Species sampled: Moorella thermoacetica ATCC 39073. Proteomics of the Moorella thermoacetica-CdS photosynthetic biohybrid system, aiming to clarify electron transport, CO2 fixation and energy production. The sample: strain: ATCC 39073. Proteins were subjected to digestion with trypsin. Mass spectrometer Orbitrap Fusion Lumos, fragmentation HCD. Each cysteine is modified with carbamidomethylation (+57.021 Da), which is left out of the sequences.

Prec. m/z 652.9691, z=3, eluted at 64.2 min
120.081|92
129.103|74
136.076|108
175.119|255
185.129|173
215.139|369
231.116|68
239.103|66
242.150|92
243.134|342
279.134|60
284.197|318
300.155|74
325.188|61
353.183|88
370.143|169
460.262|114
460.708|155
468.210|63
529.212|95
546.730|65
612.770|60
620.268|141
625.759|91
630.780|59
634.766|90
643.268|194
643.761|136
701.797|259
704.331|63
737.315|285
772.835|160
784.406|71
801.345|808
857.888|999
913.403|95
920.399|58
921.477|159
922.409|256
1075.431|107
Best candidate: IELGAAYFGDTDEDRER
Match confidence: near certain
Molecular formula: C83H125N23O32
Monoisotopic mass: 1955.8861 Da
Explained intensity: 70%
Backbone bonds with an ion: 12 of 16
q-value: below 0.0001
Measured neutral mass: 1955.885 Da
Order not shown by the fragments: G9-D10, T11-D12, E13-D14, R15-E16
Peak identities: 175.119 y1; 460.262 y3; 704.331 y5; 920.399 y7; 460.708 y7^2+; 546.730 y9^2+; 620.268 y10^2+; 701.797 y11^2+; 737.315 y12^2+; 772.835 y13^2+; 801.345 y14^2+; 857.888 y15^2+; 922.409 y16^2+; 243.134 b2; 1075.431 y9-NH3; 913.403 y16-H2O^2+; 215.139 a2; 242.150 LGA internal; 300.155 ELG internal; 120.081 imm. F; 136.076 imm. Y